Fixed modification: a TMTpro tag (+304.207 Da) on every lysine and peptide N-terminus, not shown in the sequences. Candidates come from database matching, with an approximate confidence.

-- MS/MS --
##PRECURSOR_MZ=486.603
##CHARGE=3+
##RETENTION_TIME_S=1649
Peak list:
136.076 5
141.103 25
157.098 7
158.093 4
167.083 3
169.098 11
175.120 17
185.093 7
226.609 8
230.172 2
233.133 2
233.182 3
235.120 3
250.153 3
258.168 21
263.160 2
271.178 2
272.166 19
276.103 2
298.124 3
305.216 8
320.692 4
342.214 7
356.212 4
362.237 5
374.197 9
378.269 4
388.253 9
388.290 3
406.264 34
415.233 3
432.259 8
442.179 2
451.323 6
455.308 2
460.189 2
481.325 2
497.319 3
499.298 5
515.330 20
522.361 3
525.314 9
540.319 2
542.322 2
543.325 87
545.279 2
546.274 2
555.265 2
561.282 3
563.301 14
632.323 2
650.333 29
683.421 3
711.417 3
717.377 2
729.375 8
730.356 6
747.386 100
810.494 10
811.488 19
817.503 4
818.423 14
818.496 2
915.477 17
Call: THPAPSMGSLR - 0.99
Molecular formula: C56[13C]7H105N17[15N]2O18S; Explained intensity: 77%; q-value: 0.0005; Precursor neutral mass: 1456.787 Da; Stretches of unproven order: G8-L10
Fragment assignments: 141.103 int. PA-CO | 157.098 int. PS-CO | 158.093 y1-NH3 | 167.083 int. PS-H2O | 169.098 int. PA | 175.120 y1 | 185.093 int. PS | 235.120 int. HP | 263.160 b2-H2O²⁺ | 271.178 y2-NH3 | 272.166 b2²⁺ | 276.103 int. SMG | 305.216 tag ion | 320.692 b3²⁺ | 356.212 b4²⁺ | 374.197 y7²⁺ | 378.269 a1 | 406.264 b1 | 415.233 y4-NH3 | 432.259 y4 | 460.189 int. PSMGS | 515.330 a2 | 525.314 b2-H2O | 543.325 b2 | 546.274 y5-NH3 | 563.301 y5 | 632.323 y6-H2O | 650.333 y6 | 683.421 a4 | 711.417 b4 | 729.375 y7-H2O | 730.356 y7-NH3 | 747.386 y7 | 818.423 y8 | 915.477 y9

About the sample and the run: Organism(s): Mus musculus. Neocortex tissue fractions run on short gels, in-gel trypsin digestion, TMT 18-plex labelling, pooling, basic pH reverse phase fractionation, nano C18 LC-MS/MS (90 min gradient) in data-dependent HCD mode on an Orbitrap. Recorded for this sample: run type: fraction series; material: neocortex; fraction: basic pH fraction 64. Protease for the digest: trypsin. Spectra were recorded on Orbitrap Exploris 480 using HCD fragmentation.